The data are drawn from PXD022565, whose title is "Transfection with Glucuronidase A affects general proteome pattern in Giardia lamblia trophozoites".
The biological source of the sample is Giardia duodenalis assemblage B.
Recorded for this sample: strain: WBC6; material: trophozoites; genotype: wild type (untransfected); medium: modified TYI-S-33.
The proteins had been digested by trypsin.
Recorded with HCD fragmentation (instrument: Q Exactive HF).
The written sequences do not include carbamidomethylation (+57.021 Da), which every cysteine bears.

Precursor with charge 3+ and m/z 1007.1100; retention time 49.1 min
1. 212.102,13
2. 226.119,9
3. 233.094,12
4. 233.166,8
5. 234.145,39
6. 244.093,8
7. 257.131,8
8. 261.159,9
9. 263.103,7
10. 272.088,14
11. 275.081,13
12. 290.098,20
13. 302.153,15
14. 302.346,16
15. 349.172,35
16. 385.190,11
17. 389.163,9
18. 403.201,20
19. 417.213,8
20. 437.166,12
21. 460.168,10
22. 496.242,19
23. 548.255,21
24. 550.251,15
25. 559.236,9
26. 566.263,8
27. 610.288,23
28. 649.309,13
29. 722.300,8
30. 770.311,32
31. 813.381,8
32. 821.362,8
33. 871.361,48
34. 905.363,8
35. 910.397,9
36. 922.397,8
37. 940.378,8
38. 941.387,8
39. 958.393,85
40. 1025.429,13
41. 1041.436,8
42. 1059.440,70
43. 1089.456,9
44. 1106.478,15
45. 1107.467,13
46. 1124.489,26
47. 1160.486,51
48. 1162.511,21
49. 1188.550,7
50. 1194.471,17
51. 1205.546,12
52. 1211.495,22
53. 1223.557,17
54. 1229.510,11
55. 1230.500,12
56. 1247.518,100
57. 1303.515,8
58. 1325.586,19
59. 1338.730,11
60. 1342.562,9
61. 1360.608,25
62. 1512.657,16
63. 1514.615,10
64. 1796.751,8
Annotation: 233.094 [int(MT)] | 233.166 [int(FL-CO)] | 234.145 [y(2)] | 244.093 [int(NE)] | 261.159 [int(FL)] | 263.103 [int(DF)] | 272.088 [int(SSD-H2O)] | 275.081 [int(CN)] | 290.098 [int(SSD)] | 302.153 [b(3)] | 349.172 [y(3)] | 385.190 [b(4)-H2O] | 389.163 [int(VSSD)] | 403.201 [b(4)] | 437.166 [int(SSDF)] | 460.168 [int(TNED)] | 496.242 [y(4)] | 548.255 [b(5)-H2O] | 566.263 [b(5)] | 610.288 [y(5)] | 770.311 [y(6)] | 871.361 [y(7)] | 910.397 [b(8)] | 940.378 [y(8)-H2O] | 941.387 [y(8)-H2O M+1] | 958.393 [y(8)] | 1025.429 [b(9)] | 1041.436 [y(9)-H2O] | 1059.440 [y(9)] | 1106.478 [b(10)-H2O] | 1107.467 [b(10)-NH3] | 1124.489 [b(10)] | 1160.486 [y(10)] | 1205.546 [b(11)-H2O] | 1223.557 [b(11)] | 1229.510 [y(11)-H2O] | 1230.500 [y(11)-NH3] | 1247.518 [y(11)] | 1360.608 [y(12)] | 1512.657 [b(14)] | 1796.751 [y(16)]
Top hit: GIMTYTNEDVVSSDFLSTTSTCNFDSK (99%)
PTMs: only the fixed ones
Calculated mass: 3018.3110 Da
Error: -1.0 ppm
Intensity explained: 77%
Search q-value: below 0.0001
Source protein: Glyceraldehyde-3-phosphate dehydrogenase (QR46_3453, A0A132NR14)
Organism: Giardia duodenalis
Observed mass: 3018.308 Da